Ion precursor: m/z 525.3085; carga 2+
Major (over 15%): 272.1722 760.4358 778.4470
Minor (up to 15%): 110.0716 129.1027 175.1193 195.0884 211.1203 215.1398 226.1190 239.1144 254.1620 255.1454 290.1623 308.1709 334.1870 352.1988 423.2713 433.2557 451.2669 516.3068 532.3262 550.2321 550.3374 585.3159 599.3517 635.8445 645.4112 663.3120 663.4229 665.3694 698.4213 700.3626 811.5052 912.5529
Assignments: 110.0716: immonium H | 175.1193: y(1) | 211.1203: a(2) | 215.1398: int TL | 239.1144: b(2) | 254.1620: y(2)-H2O | 255.1454: y(2)-NH3 | 272.1722: y(2) | 334.1870: b(3)-H2O | 352.1988: b(3) | 423.2713: a(4) | 433.2557: b(4)-H2O | 451.2669: b(4) | 516.3068: parent-H2O++ | 532.3262: b(5)-H2O | 550.3374: b(5) | 599.3517: y(5) | 645.4112: b(6)-H2O | 663.4229: b(6) | 698.4213: y(6) | 760.4358: b(7)-H2O | 778.4470: b(7) | 811.5052: y(7) | 912.5529: y(8)
Putative peptide: HTLVVLDPR
Confidence: firm, 99%
Next best: nothing close
Mods: none | Chemical formula: C47H80N14O13 | Theoretical neutral mass: 1048.6029 Da | Precursor mass error: -0.5 ppm | Share of listed intensity explained: 93% | Bond coverage: 8 of 8 | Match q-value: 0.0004 | Protein: Protein-glutamine gamma-glutamyltransferase 4 (TGM4, P49221) | Species: Homo sapiens | Precursor neutral mass: 1048.602 Da

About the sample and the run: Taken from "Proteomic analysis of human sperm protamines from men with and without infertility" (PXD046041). The sample under study is from Homo sapiens. The sample: material: sperm; extract: acid-extracted protamines, gel bands of protamine 1 and 2. Digestion protease: trypsin. Spectrometer: Orbitrap Fusion Lumos.